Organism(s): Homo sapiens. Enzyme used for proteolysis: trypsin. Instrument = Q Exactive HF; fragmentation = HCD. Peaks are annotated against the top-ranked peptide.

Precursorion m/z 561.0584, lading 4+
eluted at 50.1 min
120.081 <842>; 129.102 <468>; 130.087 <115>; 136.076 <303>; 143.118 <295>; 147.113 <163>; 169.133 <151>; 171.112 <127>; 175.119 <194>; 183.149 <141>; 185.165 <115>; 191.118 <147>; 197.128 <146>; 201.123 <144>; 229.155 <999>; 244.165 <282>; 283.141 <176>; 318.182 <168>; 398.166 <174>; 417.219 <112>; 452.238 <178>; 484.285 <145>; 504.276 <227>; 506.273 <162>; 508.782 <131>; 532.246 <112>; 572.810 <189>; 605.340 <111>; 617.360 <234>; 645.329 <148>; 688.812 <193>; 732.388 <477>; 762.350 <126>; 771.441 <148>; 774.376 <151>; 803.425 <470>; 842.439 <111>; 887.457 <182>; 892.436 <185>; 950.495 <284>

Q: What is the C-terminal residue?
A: Arginine, R.

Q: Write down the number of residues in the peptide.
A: Residues: 19.

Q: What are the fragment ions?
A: {"175.119": "y1", "417.219": "y3", "532.246": "y4", "645.329": "y5", "774.376": "y6", "887.457": "y7", "452.238": "b8++", "508.782": "b9++", "572.810": "b10++"}

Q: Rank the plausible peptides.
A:
1) HKPSPDQIIQPLLELDQNR - 0.98

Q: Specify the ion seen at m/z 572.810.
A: That's b10++ at m/z 572.810, in other words the first 10 residues (HKPSPDQIIQ), charge 2+.

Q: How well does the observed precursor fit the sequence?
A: The error is +5.9 ppm relative to the theoretical m/z of 561.0551.